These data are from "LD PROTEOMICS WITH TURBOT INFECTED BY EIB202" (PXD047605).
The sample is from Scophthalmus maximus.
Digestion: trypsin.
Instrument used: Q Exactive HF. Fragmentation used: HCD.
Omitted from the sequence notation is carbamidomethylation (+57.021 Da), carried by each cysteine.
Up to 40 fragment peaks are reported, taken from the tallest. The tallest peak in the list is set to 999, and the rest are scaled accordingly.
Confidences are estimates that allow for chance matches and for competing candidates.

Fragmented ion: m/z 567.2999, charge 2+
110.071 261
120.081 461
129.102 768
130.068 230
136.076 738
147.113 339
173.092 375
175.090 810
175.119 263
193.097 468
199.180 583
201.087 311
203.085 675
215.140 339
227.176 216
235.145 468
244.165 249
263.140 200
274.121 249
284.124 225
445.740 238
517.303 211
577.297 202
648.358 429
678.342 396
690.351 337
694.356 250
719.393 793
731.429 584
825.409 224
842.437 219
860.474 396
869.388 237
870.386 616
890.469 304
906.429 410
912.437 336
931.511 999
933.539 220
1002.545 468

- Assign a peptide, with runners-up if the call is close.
  - MAAETLEQLK (99%)

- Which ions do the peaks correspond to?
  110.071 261 n/a
120.081 461 n/a
129.102 768 y1-18
130.068 230 n/a
136.076 738 n/a
147.113 339 y1
173.092 375 n/a
175.090 810 a2
175.119 263 n/a
193.097 468 n/a
199.180 583 n/a
201.087 311 n/a
203.085 675 b2
215.140 339 n/a
227.176 216 n/a
235.145 468 n/a
244.165 249 n/a
263.140 200 n/a
274.121 249 b3
284.124 225 n/a
445.740 238 n/a
517.303 211 y4
577.297 202 n/a
648.358 429 n/a
678.342 396 n/a
690.351 337 n/a
694.356 250 n/a
719.393 793 n/a
731.429 584 y6
825.409 224 n/a
842.437 219 n/a
860.474 396 y7
869.388 237 n/a
870.386 616 n/a
890.469 304 n/a
906.429 410 n/a
912.437 336 n/a
931.511 999 y8
933.539 220 n/a
1002.545 468 y9

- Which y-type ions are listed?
  y1, y4, y6, y7, y8 and y9.

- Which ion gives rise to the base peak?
  m/z 931.511 corresponds to y8, i.e. the last 8 residues (AETLEQLK), charge 1+.